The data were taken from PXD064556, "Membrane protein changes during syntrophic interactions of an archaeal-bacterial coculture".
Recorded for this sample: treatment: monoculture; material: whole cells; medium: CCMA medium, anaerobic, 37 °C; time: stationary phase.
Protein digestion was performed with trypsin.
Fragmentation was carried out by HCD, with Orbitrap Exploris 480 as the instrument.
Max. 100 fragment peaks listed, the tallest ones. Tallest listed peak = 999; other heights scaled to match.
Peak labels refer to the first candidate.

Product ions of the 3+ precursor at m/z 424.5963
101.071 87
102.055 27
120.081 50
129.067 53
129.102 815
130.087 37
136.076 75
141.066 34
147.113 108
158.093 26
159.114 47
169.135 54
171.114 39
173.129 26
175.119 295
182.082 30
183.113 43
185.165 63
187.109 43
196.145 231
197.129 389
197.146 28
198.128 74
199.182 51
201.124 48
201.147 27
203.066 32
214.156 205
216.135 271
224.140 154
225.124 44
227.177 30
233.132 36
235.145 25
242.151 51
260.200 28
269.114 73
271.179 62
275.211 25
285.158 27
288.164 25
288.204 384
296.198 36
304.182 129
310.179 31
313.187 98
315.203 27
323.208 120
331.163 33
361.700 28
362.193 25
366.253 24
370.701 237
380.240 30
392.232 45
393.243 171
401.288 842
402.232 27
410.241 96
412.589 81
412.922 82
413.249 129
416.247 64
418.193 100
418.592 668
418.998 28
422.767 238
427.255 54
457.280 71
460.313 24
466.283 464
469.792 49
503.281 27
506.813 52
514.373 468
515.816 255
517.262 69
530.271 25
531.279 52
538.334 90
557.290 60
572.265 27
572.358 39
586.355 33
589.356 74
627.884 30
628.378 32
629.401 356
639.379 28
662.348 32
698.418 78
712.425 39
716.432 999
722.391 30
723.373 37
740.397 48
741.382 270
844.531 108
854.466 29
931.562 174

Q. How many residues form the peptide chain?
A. 11 amino acid residues.

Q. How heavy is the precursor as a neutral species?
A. Mass (neutral) 1270.767 Da, computed as (m/z − 1.00728) × 3.

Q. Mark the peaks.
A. y1+ (175.119), y2+ (288.204), y3+ (401.288), y3++ (201.147), y4+ (514.373), y5+ (629.401), y5++ (315.203), y6+ (716.432), y7+ (844.531), y7++ (422.767), y8+ (931.562), y8++ (466.283), y9++ (515.816), y10++ (572.358), b2+ (242.151), y1-NH3+ (158.093), y2-NH3+ (271.179), y6-H2O+ (698.418), y8-H2O++ (457.280), y9-H2O++ (506.813), b2-H2O+ (224.140), b2-NH3+ (225.124), b3-H2O+ (323.208), b4-H2O+ (410.241), b5-H2O+ (538.334), b6-H2O++ (313.187), b7-H2O+ (740.397), b7-NH3+ (741.382), b7-H2O++ (370.701), b8-NH3+ (854.466), a1+ (101.071), a2+ (214.156), prec-H2O+++ (418.592), int. VS-CO (159.114), int. VS (187.109), int. IL-CO (199.182), int. SD (203.066), int. SK (216.135), int. IL (227.177), int. KSD (331.163), int. SKSD (418.193)

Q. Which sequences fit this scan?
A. QLVSKSDILIR
Est. probability: 99%

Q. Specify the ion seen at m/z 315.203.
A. m/z 315.203 is labelled y5++, which refers to the last 5 residues (DILIR), charge 2+.